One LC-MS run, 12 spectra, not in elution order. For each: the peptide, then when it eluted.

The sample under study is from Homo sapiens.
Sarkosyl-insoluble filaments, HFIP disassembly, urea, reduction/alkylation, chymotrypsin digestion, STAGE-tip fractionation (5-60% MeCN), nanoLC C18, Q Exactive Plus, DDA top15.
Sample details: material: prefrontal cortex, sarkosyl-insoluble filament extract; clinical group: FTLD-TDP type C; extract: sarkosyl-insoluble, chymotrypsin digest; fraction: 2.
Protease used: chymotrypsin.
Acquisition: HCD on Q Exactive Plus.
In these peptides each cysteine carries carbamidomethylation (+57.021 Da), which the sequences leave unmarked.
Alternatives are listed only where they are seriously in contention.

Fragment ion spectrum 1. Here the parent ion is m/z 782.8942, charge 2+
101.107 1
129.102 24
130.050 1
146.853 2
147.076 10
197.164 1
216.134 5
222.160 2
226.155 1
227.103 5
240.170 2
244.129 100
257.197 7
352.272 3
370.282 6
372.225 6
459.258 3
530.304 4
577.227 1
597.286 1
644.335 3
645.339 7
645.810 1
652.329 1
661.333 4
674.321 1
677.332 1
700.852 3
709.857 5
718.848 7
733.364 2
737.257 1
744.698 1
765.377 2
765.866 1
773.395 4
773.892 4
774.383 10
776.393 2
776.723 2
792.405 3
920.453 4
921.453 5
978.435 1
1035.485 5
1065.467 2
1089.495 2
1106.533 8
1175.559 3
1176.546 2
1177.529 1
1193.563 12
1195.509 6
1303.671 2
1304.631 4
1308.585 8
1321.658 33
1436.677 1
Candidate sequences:
* KKICDFENASKPQ, 99%
Fragment annotation: 101.107 a1 | 130.050 y1-NH3 | 147.076 y1 | 216.134 internal-SK | 226.155 internal-KP | 227.103 y2-NH3 | 240.170 b2-NH3 | 244.129 y2 | 257.197 b2 | 352.272 b3-H2O | 370.282 b3 | 372.225 y3 | 459.258 y4 | 530.304 b4 | 597.286 b10^2 | 644.335 y6 | 645.339 b5 | 652.329 b11-H2O^2 | 661.333 b11^2 | 700.852 b12-H2O^2 | 709.857 b12^2 | 718.848 y12^2 | 773.892 p-H2O^2 | 774.383 p-NH3^2 | 792.405 b6 | 920.453 y8 | 921.453 b7 | 1035.485 b8 | 1089.495 b9-NH3 | 1106.533 b9 | 1175.559 b10-H2O | 1176.546 b10-NH3 | 1193.563 b10 | 1195.509 y10 | 1304.631 b11-NH3 | 1308.585 y11 | 1321.658 b11 | 1436.677 y12
Recorded at 23.1 min

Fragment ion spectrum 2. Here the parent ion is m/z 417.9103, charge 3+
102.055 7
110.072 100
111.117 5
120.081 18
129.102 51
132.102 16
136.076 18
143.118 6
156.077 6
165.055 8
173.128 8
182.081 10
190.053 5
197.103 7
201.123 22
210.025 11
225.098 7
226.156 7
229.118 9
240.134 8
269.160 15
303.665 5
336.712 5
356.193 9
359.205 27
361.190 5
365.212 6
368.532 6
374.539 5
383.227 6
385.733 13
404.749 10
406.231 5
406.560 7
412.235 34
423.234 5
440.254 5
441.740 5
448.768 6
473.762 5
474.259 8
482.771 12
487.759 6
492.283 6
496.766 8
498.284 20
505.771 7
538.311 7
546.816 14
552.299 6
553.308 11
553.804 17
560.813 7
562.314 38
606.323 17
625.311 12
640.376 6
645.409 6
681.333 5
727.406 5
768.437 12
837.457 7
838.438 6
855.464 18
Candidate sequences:
* KQIRQLESHL, 99%
Fragment annotation: 102.055 imm E | 110.072 imm H | 132.102 y1 | 197.103 internal-SH-CO | 225.098 internal-SH | 240.134 b2-NH3 | 269.160 y2 | 356.193 y3 | 412.235 p-NH3^3 | 440.254 b7-NH3^2 | 441.740 y7^2 | 448.768 b7^2 | 492.283 b8^2 | 498.284 y8^2 | 552.299 b9-NH3^2 | 553.308 y9-H2O^2 | 553.804 y9-NH3^2 | 560.813 b9^2 | 562.314 y9^2
Recorded at 27.0 min

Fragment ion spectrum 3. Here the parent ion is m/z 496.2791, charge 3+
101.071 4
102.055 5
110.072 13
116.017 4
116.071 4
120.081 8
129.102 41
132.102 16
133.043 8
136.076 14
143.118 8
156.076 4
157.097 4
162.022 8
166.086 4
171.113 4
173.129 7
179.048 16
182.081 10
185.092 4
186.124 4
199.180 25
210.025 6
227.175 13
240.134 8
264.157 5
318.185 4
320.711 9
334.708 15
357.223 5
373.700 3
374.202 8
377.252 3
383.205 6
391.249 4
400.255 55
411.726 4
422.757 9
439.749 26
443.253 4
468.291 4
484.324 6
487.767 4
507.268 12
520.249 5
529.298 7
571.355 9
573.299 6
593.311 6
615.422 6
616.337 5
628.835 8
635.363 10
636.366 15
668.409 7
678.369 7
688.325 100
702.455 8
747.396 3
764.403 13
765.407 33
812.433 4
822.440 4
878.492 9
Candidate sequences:
* SLRSEDPSGKKAVL, 99%
Fragment annotation: 102.055 imm E | 132.102 y1 | 173.129 a2 | 357.223 b3 | 391.249 y8-H2O^2 | 400.255 y8^2 | 573.299 b5 | 593.311 b11^2 | 615.422 y6 | 628.835 b12^2 | 678.369 b13^2 | 688.325 b6 | 702.455 y7
Recorded at 26.2 min

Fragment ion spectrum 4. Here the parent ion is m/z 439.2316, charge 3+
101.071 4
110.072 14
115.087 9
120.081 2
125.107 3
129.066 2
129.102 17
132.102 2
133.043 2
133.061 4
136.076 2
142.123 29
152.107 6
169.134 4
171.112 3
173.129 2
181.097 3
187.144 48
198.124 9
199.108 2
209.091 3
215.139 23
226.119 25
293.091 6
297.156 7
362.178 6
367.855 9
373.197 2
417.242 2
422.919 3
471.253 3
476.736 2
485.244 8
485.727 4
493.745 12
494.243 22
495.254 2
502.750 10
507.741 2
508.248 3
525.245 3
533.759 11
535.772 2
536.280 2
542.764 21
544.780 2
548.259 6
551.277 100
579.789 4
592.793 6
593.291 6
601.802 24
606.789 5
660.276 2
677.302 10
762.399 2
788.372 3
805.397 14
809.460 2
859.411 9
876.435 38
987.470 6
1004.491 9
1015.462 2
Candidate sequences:
* ITPQAKERVCN, 99%
Fragment annotation: 101.071 imm Q | 133.043 imm C(cam) | 133.061 y1 | 171.112 internal-TP-CO | 181.097 internal-TP-H2O | 187.144 a2 | 198.124 internal-PQ-CO | 199.108 internal-TP | 215.139 b2 | 226.119 internal-PQ | 293.091 y2 | 297.156 internal-PQA | 367.855 y9^3 | 493.745 y8-H2O^2 | 502.750 y8^2 | 542.764 y9-NH3^2 | 548.259 y4 | 551.277 y9^2 | 592.793 y10-H2O^2 | 593.291 y10-NH3^2 | 601.802 y10^2 | 660.276 y5-NH3 | 677.302 y5 | 788.372 y6-NH3 | 805.397 y6 | 859.411 y7-NH3 | 876.435 y7 | 987.470 y8-NH3 | 1004.491 y8
Recorded at 14.7 min

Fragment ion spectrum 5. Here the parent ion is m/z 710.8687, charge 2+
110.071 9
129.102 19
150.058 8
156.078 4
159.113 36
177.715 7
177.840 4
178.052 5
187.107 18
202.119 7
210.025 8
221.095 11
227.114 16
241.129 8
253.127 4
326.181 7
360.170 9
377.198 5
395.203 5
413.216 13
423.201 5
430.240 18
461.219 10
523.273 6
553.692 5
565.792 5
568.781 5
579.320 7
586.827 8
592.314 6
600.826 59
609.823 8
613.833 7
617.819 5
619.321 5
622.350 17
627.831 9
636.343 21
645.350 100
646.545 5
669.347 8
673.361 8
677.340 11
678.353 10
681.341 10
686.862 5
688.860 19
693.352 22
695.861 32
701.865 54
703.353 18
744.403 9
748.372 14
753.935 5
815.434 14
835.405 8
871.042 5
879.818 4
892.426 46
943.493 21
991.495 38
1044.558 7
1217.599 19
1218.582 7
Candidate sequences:
* SVSRVGSAAQTRAM, 99%
Fragment annotation: 150.058 y1 | 159.113 a2 | 187.107 b2 | 221.095 y2 | 360.170 y3-NH3 | 377.198 y3 | 413.216 b4-NH3 | 430.240 b4 | 461.219 y4-NH3 | 565.792 y11-NH3^2 | 592.314 b12-NH3^2 | 600.826 b12^2 | 617.819 y12^2 | 627.831 b13-NH3^2 | 636.343 b13^2 | 673.361 b7 | 677.340 y6 | 701.865 p-H2O^2 | 744.403 b8 | 748.372 y7 | 815.434 b9 | 835.405 y8 | 892.426 y9 | 943.493 b10 | 991.495 y10 | 1217.599 y12-NH3
Recorded at 21.8 min

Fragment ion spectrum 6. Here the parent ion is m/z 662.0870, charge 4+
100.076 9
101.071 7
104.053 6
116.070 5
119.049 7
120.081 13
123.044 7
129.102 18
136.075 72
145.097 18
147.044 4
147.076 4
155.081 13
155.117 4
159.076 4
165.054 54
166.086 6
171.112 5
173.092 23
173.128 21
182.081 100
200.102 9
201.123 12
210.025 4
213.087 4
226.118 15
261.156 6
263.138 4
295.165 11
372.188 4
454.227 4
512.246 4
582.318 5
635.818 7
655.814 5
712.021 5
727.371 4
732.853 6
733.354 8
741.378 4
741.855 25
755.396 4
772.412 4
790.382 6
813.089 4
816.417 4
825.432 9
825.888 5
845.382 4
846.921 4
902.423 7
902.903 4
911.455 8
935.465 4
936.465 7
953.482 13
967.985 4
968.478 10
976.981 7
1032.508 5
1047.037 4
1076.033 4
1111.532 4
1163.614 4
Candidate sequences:
* ATAQGTPEKKEEPDPLQDKSISLY, 99%
Fragment annotation: 101.071 imm Q | 136.075 imm Y | 145.097 a2 | 155.081 b2-H2O | 159.076 internal-GT | 173.092 b2 | 173.128 internal-SI-CO | 182.081 y1 | 200.102 internal-AQ | 201.123 internal-SI | 213.087 internal-PD | 226.118 b3-H2O | 295.165 y2 | 372.188 b4 | 454.227 internal-DPLQ | 512.246 b6-H2O | 582.318 y5 | 635.818 b12^2 | 732.853 b14-H2O^2 | 733.354 b14-NH3^2 | 741.378 internal-PEKKEE | 741.855 b14^2 | 755.396 b21^3 | 790.382 b15^2 | 825.432 y7 | 846.921 b16^2 | 936.465 y8-NH3 | 953.482 y8 | 968.478 b18^2 | 1032.508 b19^2 | 1076.033 b20^2 | 1163.614 y10
Recorded at 67.7 min

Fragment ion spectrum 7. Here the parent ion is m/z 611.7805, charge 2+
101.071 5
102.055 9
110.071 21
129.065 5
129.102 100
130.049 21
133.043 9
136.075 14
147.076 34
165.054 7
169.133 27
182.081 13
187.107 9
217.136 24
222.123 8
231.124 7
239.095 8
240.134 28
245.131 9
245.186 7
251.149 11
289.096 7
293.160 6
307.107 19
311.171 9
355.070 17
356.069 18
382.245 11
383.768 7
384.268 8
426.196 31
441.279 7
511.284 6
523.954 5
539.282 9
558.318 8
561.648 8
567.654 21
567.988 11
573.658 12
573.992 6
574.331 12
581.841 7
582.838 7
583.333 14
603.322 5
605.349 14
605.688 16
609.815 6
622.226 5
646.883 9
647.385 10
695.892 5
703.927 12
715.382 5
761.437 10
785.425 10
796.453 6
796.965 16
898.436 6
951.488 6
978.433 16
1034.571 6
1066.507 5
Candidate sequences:
* LMEKVNNSCQ, 99%
Fragment annotation: 101.071 imm Q | 102.055 imm E | 129.065 y1-H2O | 130.049 y1-NH3 | 133.043 imm C(cam) | 147.076 y1 | 217.136 a2 | 245.131 b2 | 289.096 y2-H2O | 307.107 y2 | 583.333 b5-H2O | 622.226 y5 | 715.382 b6 | 978.433 y8
Recorded at 19.0 min

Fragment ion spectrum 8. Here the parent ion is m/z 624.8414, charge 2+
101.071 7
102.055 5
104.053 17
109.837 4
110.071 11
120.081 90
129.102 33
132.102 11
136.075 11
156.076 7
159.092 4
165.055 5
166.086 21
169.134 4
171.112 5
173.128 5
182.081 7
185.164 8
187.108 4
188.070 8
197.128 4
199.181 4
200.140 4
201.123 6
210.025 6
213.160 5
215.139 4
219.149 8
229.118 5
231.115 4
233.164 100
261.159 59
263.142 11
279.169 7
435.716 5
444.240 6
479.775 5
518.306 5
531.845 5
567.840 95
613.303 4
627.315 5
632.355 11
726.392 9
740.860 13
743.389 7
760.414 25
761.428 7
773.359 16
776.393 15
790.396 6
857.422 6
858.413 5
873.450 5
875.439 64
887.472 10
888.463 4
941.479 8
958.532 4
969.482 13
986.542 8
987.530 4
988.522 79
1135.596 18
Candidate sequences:
* IFIDQNRVML, 99%
Fragment annotation: 101.071 imm Q | 104.053 imm M | 120.081 imm F | 132.102 y1 | 201.123 internal-ID-CO | 229.118 internal-ID | 231.115 internal-VM | 233.164 a2 | 261.159 b2 | 263.142 y2 | 444.240 b7^2 | 518.306 y4 | 632.355 y5 | 743.389 y6-NH3 | 760.414 y6 | 857.422 y7-H2O | 858.413 y7-NH3 | 875.439 y7 | 887.472 b7 | 986.542 b8 | 988.522 y8 | 1135.596 y9
Recorded at 90.8 min

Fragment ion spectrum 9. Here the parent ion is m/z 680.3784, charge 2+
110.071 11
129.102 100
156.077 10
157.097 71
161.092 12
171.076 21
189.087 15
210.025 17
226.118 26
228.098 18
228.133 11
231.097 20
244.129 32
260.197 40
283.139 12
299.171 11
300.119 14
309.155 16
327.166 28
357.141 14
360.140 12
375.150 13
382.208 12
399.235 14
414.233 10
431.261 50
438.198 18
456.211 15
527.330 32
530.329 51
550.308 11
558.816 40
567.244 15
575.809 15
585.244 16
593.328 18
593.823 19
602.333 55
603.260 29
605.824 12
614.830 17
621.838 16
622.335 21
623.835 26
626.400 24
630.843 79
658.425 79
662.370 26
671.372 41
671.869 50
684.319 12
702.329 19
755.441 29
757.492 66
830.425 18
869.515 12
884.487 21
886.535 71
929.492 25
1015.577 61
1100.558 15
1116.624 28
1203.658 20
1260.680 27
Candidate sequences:
* VGSTEEVKVGNKL, 99%
Fragment annotation: 129.102 a2 | 157.097 b2 | 161.092 internal-ST-CO | 171.076 internal-ST-H2O | 189.087 internal-ST | 226.118 b3-H2O | 231.097 internal-TE | 244.129 b3 | 260.197 y2 | 327.166 b4-H2O | 360.140 internal-TEE | 375.150 internal-GSTE | 399.235 internal-KVGN | 414.233 y4-NH3 | 431.261 y4 | 456.211 b5-H2O | 530.329 y5 | 550.308 y10-NH3^2 | 558.816 y10^2 | 593.328 y11-H2O^2 | 593.823 y11-NH3^2 | 602.333 y11^2 | 603.260 b6 | 605.824 b12-H2O^2 | 614.830 b12^2 | 621.838 y12-H2O^2 | 622.335 y12-NH3^2 | 630.843 y12^2 | 658.425 y6 | 671.372 p-H2O^2 | 671.869 p-NH3^2 | 684.319 b7-H2O | 702.329 b7 | 757.492 y7 | 830.425 b8 | 869.515 y8-NH3 | 886.535 y8 | 929.492 b9 | 1015.577 y9 | 1100.558 b11 | 1116.624 y10 | 1203.658 y11 | 1260.680 y12
Recorded at 48.5 min

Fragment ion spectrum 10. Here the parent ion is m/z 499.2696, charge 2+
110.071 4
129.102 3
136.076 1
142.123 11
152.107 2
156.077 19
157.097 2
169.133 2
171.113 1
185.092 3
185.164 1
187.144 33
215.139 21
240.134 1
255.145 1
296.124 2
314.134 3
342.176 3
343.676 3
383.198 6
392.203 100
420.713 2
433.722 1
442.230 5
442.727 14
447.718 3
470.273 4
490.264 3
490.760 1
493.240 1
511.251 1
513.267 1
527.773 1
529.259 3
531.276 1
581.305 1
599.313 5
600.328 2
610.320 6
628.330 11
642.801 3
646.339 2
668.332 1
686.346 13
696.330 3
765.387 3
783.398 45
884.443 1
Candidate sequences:
* ITPSEKSVH, 99%
Fragment annotation: 110.071 imm H | 156.077 y1 | 157.097 internal-PS-CO | 185.092 internal-PS | 187.144 a2 | 215.139 b2 | 255.145 y2 | 296.124 internal-PSE-H2O | 314.134 internal-PSE | 342.176 y3 | 343.676 y6^2 | 383.198 y7-H2O^2 | 392.203 y7^2 | 433.722 y8-H2O^2 | 442.230 internal-PSEK | 442.727 y8^2 | 470.273 y4 | 490.264 p-H2O^2 | 490.760 p-NH3^2 | 529.259 internal-PSEKS | 581.305 y5-H2O | 599.313 y5 | 628.330 internal-PSEKSV | 668.332 y6-H2O | 686.346 y6 | 765.387 y7-H2O | 783.398 y7 | 884.443 y8
Recorded at 25.1 min

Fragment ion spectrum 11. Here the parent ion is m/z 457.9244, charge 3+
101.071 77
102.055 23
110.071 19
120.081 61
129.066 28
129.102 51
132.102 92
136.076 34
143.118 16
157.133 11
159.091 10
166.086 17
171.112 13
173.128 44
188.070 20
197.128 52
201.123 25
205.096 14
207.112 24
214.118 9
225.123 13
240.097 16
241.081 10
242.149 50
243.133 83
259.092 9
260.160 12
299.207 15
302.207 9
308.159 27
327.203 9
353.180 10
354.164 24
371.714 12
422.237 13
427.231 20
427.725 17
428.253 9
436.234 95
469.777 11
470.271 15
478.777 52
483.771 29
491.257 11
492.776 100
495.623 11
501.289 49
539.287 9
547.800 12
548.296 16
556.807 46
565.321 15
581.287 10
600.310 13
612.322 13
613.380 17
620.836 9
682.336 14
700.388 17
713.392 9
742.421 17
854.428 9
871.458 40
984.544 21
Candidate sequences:
* KRSIQEELQQL, 99%
Fragment annotation: 101.071 imm Q | 102.055 imm E | 132.102 y1 | 242.149 y2-H2O | 243.133 y2-NH3 | 260.160 y2 | 371.714 b6^2 | 427.231 b7-H2O^2 | 427.725 b7-NH3^2 | 436.234 b7^2 | 483.771 b8-H2O^2 | 492.776 b8^2 | 547.800 b9-H2O^2 | 548.296 b9-NH3^2 | 556.807 b9^2 | 612.322 b10-NH3^2 | 613.380 b5 | 620.836 b10^2 | 742.421 b6 | 854.428 b7-NH3 | 871.458 b7 | 984.544 b8
Recorded at 67.1 min

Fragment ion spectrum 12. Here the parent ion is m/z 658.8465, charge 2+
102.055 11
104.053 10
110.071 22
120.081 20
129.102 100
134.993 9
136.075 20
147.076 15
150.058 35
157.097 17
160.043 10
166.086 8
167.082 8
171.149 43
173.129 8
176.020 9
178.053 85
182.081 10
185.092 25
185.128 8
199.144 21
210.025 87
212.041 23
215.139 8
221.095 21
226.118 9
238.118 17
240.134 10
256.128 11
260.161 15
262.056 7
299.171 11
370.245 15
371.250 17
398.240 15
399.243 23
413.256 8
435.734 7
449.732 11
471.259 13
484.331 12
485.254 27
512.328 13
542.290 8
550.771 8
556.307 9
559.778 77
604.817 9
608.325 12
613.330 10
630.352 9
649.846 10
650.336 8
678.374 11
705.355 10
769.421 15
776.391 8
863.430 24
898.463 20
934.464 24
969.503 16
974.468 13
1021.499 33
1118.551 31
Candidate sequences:
* VVPSASAKAGVEAM, 99%
Fragment annotation: 102.055 imm E | 104.053 imm M | 150.058 y1 | 171.149 a2 | 199.144 b2 | 221.095 y2 | 238.118 internal-PSA-H2O | 256.128 internal-PSA | 542.290 internal-PSASAK | 550.771 y12-H2O^2 | 559.778 y12^2 | 649.846 p-H2O^2 | 650.336 p-NH3^2 | 705.355 y7 | 776.391 y8 | 863.430 y9 | 934.464 y10 | 1021.499 y11 | 1118.551 y12
Recorded at 45.1 min